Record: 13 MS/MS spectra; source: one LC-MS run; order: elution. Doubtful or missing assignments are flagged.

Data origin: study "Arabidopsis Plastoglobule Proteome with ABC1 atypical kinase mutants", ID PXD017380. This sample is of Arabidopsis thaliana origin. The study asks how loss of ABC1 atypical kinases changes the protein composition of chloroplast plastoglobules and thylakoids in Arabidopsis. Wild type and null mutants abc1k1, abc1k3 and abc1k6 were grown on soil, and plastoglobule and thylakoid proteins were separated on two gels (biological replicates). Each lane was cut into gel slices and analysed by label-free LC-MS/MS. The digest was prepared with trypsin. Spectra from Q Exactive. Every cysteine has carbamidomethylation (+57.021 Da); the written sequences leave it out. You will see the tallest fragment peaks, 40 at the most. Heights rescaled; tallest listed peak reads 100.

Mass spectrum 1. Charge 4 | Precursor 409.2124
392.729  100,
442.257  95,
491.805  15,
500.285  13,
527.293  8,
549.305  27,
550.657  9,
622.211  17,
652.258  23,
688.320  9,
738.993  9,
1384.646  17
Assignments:
y7²⁺ 392.729
y8²⁺ 442.257
y4 500.285
y10²⁺ 549.305
b7 652.258
Hits:
- MHGGGPDVVAGRPLDR: 90%
Precursor error: +3.1 ppm

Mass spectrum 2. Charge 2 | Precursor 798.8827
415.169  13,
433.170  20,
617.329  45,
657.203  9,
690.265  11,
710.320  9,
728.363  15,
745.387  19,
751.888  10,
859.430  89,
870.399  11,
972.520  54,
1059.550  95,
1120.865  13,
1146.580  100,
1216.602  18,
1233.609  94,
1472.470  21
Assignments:
b4-H2O 433.170
y6 617.329
y7-NH3 728.363
y7 745.387
y8 859.430
y9 972.520
y10 1059.550
y11 1146.580
y12 1233.609
Hits:
- ESFSSSLNQGENAVK: 99%
Precursor error: +5.1 ppm

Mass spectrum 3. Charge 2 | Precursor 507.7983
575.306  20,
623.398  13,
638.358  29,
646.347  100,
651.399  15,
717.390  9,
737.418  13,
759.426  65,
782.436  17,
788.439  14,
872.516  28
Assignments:
y5 575.306
y6 646.347
y7 759.426
y8 872.516
Hits:
- AALIADEIAK: 90%
Precursor error: +6.2 ppm

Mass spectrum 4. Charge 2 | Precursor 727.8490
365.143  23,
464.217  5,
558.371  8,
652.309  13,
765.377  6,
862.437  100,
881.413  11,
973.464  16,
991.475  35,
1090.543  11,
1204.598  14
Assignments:
b3 365.143
b4 464.217
y6 652.309
y7 765.377
y8 862.437
y9-H2O 973.464
y9 991.475
y10 1090.543
y11 1204.598
Hits:
- SYNVEPLSSEAMK: 99%
Precursor error: +5.2 ppm

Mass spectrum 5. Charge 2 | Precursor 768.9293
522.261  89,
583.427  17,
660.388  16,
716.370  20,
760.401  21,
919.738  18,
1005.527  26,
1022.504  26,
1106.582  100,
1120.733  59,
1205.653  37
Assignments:
y4 522.261
prec-NH3²⁺ 760.401
y8 1005.527
y9 1106.582
y10 1205.653
Hits:
- AFLVTNQLKPYDK: 90%
Precursor error: +6.0 ppm

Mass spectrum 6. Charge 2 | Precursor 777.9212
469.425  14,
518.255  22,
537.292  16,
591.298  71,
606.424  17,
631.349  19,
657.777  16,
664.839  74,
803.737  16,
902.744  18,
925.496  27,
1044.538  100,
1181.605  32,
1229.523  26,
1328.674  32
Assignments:
y5 518.255
y11²⁺ 591.298
y6 631.349
y12²⁺ 664.839
y10 1044.538
y11 1181.605
y12 1328.674
Hits:
- LIFHGDQILGEANK: 90%
Precursor error: +4.9 ppm

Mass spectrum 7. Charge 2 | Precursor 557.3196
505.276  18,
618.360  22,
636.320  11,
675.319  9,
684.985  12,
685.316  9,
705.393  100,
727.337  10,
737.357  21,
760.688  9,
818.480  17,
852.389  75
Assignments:
y4 505.276
y5 618.360
y6 705.393
y7 818.480
Hits:
- [Gln->pyro-Glu]-QALISLSDKR: 90%
Precursor error: +5.1 ppm

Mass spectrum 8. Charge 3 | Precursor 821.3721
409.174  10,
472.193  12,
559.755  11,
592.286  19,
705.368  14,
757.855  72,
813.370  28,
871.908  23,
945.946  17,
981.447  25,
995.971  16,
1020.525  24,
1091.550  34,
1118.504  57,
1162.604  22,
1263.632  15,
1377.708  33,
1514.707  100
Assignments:
b4 472.193
y10²⁺ 559.755
y14²⁺ 757.855
y15-H2O²⁺ 813.370
y16²⁺ 871.908
y9 981.447
y18²⁺ 995.971
y10 1118.504
y14 1514.707
Hits:
- NPMETFVEPEAVHSSVDESTEK: 60%
- anything else: 40%

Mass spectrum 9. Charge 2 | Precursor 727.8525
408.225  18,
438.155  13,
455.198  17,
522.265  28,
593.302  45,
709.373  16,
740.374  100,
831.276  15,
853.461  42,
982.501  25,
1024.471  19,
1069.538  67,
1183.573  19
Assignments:
y3 408.225
y4 522.265
y5 593.302
y6 740.374
y7 853.461
y8 982.501
y9 1069.538
y10 1183.573
Hits:
- EAANSELFANNFK: 99%
Precursor error: +4.6 ppm

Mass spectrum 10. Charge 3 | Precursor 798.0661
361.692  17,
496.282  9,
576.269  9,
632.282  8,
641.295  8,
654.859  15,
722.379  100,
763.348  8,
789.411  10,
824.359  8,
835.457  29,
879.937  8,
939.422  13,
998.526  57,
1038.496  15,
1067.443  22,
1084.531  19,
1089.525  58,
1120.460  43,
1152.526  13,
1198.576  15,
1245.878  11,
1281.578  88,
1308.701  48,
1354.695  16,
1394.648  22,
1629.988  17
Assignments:
y6²⁺ 361.692
y4 496.282
int. PESYV 576.269
b13-H2O²⁺ 632.282
b13²⁺ 641.295
y6 722.379
y7 835.457
y16-H2O²⁺ 879.937
b9 939.422
y8 998.526
b10 1038.496
y20²⁺ 1089.525
b12 1152.526
b13 1281.578
y12 1354.695
b14 1394.648
Hits:
- TISGEQHGEVGGEIYLPESYVK: 90%
Precursor error: +7.1 ppm

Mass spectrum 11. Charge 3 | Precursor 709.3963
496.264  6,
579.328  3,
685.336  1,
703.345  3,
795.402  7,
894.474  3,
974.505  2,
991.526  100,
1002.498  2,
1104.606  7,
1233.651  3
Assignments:
b9²⁺ 496.264
b9-NH3 974.505
b9 991.526
b10 1104.606
Hits:
- KANAKFHHGLNFPSAIFVK: 60%
- anything else: 40%

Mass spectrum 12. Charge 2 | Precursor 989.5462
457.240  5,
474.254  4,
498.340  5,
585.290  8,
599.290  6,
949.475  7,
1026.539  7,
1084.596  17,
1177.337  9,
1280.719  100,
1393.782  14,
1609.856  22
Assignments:
b5 585.290
y10 1084.596
y12 1280.719
y13 1393.782
Hits:
- VEDLQLPVPETASLEPIK: 60%
- anything else: 40%

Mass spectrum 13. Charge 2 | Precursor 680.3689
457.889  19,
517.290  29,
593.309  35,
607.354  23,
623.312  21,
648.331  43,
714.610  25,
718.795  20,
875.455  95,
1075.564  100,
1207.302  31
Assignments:
y4 517.290
y10-H2O²⁺ 593.309
y5 648.331
y7 875.455
y9 1075.564
Hits:
- VGQSLNIMGWVR: 90%
Precursor error: +7.6 ppm